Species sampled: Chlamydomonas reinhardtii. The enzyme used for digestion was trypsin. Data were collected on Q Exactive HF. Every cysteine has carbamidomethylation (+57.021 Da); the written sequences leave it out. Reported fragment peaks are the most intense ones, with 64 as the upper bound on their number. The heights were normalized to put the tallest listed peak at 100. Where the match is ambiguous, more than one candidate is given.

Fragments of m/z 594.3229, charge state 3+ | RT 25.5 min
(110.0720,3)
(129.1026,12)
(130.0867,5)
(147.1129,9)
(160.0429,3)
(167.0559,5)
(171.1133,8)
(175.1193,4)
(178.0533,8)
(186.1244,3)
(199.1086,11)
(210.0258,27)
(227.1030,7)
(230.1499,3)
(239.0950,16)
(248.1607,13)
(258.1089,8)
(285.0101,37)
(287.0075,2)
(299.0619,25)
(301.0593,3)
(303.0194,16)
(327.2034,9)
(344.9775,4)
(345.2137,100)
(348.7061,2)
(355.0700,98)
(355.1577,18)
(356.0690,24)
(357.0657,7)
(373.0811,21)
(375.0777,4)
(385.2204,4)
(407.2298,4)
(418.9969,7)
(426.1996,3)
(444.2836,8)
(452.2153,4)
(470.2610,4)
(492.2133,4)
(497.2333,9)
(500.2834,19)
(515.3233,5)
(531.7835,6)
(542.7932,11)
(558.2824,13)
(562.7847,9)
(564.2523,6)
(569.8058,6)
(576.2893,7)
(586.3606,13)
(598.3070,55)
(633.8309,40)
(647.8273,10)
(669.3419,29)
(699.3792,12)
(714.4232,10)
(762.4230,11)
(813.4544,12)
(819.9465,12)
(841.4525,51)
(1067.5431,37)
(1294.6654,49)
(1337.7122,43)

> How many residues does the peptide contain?
Its length is 17 residues.

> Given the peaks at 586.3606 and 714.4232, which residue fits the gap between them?
The spacing of 128.0626 matches glutamine (Q), whose residue mass is 128.0586.

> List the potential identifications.
AADAKRVEPEQAAVPTK - firm, 99%

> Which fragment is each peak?
129.1026 -> y1-H2O | 130.0867 -> y1-NH3 | 147.1129 -> y1 | 171.1133 -> int. AV | 199.1086 -> int. PT | 227.1030 -> int. EP | 230.1499 -> y2-H2O | 248.1607 -> y2 | 258.1089 -> b3 | 327.2034 -> y3-H2O | 345.2137 -> y3 | 348.7061 -> y7-H2O++ | 385.2204 -> int. RVE | 426.1996 -> int. PEQA | 444.2836 -> y4 | 497.2333 -> int. PEQAA | 515.3233 -> y5 | 586.3606 -> y6 | 598.3070 -> b11++ | 633.8309 -> b12++ | 669.3419 -> b13++ | 714.4232 -> y7 | 762.4230 -> y14++ | 813.4544 -> a8 | 819.9465 -> y15++ | 841.4525 -> b8 | 1067.5431 -> b10

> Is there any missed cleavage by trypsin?
2 left uncut: after K5 and R6.